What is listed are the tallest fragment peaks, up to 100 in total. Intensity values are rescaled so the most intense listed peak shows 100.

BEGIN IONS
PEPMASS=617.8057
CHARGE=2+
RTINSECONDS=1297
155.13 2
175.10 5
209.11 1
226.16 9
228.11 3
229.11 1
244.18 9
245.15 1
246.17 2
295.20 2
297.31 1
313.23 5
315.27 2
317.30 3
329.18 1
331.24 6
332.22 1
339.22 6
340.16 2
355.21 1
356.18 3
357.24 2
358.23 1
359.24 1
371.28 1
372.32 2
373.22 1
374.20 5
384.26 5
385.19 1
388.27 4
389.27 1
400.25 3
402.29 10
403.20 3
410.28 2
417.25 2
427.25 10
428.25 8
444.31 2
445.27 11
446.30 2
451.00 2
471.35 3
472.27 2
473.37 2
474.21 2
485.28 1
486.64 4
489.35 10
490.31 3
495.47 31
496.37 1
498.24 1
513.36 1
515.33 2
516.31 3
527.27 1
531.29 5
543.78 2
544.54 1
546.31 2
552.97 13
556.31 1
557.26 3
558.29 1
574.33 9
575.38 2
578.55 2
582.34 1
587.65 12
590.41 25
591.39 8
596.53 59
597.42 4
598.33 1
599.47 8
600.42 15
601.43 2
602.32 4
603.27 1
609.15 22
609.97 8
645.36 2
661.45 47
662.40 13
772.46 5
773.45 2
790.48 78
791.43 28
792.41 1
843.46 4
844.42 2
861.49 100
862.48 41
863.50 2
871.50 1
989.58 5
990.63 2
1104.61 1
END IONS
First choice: (+43.01)-SDKAEATTAAAR (0.85)
Chemical formula: C48H83N17O21
Calculated monoisotopic mass: 1233.5949 Da
Precursor mass error: +1.5 ppm
Cleavages seen: 9 of 11
Measured neutral mass: 1233.597 Da
What each peak is: 175.10: y1, 317.30: y3, 388.27: y4, 489.35: y5, 590.41: y6, 661.45: y7, 331.24: y7^2, 790.48: y8, 861.49: y9, 552.97: y11^2, 374.20: b3, 445.27: b4, 574.33: b5, 471.35: y5-18, 772.46: y8-18, 843.46: y9-18, 228.11: b2-18, 356.18: b3-18, 427.25: b4-18, 557.26: b5-17, 495.47: y10^2 or b10^2, 609.15: precursor-18^2, 389.27: y4 isotope, 446.30: b4 isotope, 490.31: y5 isotope, 575.38: b5 isotope, 591.39: y6 isotope, 662.40: y7 isotope, 791.43: y8 isotope, 844.42: y9-18 isotope, 862.48: y9 isotope

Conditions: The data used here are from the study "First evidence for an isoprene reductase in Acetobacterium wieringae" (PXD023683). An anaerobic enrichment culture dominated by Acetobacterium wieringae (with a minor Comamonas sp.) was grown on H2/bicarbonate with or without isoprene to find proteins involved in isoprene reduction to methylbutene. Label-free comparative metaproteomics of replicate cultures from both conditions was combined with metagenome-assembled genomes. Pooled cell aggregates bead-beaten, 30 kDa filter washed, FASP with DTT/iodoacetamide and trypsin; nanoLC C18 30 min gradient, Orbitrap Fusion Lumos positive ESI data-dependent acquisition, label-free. Recorded for this sample: organism: enrichment culture (Acetobacterium wieringae and Comamonas sp.); material: cells; medium: H2/bicarbonate minimal medium; treatment: no isoprene; time: 10 days. Digestion: trypsin. How were the spectra acquired? On Orbitrap Fusion Lumos, using HCD. Fragment m/z values are accurate only to about 0.5.